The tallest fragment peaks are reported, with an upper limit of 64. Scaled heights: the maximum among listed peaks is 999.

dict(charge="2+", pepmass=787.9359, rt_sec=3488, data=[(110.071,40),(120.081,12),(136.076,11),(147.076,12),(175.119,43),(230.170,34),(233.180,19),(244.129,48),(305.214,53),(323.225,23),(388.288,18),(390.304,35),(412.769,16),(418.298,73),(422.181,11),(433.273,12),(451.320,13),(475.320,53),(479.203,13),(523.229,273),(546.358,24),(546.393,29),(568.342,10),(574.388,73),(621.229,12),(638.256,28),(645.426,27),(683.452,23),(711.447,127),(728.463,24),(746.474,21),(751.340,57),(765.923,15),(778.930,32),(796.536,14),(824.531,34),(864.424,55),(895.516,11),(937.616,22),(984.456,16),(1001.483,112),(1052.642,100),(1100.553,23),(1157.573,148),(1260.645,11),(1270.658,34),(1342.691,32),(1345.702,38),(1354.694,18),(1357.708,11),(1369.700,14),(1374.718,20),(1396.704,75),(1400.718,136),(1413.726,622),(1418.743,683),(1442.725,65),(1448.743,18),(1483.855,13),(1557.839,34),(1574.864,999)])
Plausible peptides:
#1 [TMTpro]-LGVHILDTC[Carbamidomethyl]SR (prob. 0.99)
Modifications: a TMTpro tag on the N-terminus and carbamidomethylation on C9; Formula: C61[13C]7H116N18[15N]2O20S; Calculated mass: 1573.8571 Da; Share of listed intensity explained: 54%; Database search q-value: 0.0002; Order not fixed by the main ion series: C9-S10
What each peak is:
imm. H 110.07
y1 175.12
tag ion 305.21
a1 390.30
b5^2 412.77
b1 418.30
y3 422.18
b2 475.32
y4 523.23
a3 546.39
b8-H2O^2 568.34
b3 574.39
y5-NH3 621.23
y5 638.26
a4 683.45
b4 711.45
y6 751.34
parent-H2O^2 778.93
a5 796.54
b5 824.53
y7 864.42
b6 937.62
y8-NH3 984.46
y8 1001.48
b7 1052.64
y9 1100.55
y10 1157.57
parent 1574.86

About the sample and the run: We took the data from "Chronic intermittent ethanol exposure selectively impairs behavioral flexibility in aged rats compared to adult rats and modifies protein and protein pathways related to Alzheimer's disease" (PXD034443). This one is from Rattus norvegicus. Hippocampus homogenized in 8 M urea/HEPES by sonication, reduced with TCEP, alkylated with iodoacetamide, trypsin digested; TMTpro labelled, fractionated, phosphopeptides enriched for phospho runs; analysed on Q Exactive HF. Sample details: material: hippocampus; time: young adult (8 weeks old at start); tmt mix: ethanol gavage and water gavage rats; fraction: 10. Protein cleavage by trypsin. The spectra were recorded on Q Exactive HF.